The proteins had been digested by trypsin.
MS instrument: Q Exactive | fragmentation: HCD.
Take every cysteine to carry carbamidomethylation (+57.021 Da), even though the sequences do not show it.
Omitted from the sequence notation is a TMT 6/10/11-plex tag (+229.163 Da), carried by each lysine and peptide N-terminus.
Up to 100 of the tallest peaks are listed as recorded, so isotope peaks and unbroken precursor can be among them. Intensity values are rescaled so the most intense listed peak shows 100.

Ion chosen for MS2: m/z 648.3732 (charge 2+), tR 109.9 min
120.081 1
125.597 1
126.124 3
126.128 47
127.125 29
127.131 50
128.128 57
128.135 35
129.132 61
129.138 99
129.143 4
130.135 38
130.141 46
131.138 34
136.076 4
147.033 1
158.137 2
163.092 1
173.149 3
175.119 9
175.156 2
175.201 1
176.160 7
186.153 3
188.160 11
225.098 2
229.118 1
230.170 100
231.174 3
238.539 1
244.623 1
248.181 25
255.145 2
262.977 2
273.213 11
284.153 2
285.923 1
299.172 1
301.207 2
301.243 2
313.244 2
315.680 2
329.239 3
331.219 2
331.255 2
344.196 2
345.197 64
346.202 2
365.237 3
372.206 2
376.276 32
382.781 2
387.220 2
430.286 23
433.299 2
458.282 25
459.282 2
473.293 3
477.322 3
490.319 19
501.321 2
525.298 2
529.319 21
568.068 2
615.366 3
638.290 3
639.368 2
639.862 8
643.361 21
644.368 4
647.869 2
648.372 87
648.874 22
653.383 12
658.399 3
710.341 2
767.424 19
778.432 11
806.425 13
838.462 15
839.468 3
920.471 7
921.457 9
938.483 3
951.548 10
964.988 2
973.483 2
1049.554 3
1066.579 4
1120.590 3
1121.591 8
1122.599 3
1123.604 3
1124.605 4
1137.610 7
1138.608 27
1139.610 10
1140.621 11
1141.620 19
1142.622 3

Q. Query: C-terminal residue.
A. K = lysine.

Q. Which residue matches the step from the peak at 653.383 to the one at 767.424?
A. The gap is 114.041, which matches asparagine (N), residue mass 114.043.

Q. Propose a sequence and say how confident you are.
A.
1. DIANYNK	99%

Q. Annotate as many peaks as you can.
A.
ion	m/z
reporter ion	126.124
reporter ion	126.128
reporter ion	127.125
reporter ion	127.131
reporter ion	128.128
reporter ion	128.135
reporter ion	129.132
reporter ion	129.138
reporter ion	129.143
reporter ion	130.135
reporter ion	130.141
reporter ion	131.138
Imm-Y	136.076
whole tag	230.170
whole tag M+1	231.174
IAN internal	299.172
b1	345.197
b1 M+1	346.202
y1	376.276
a2	430.286
b2	458.282
b2 M+1	459.282
y2-NH3	473.293
y2	490.319
a3	501.321
b3	529.319
a4	615.366
p-H2O^2	639.368
p-NH3^2	639.862
b4	643.361
b4 M+1	644.368
p^2	648.372
p^2 M+1	648.874
y3	653.383
y4	767.424
a5	778.432
b5	806.425
y5	838.462
y5 M+1	839.468
b6	920.471
y6	951.548

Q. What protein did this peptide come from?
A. Transmembrane 9 superfamily member 4 (TM9SF4, Q92544), residues 308 to 314.

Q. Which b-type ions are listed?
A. b1, b2, b3, b4, b5 and b6.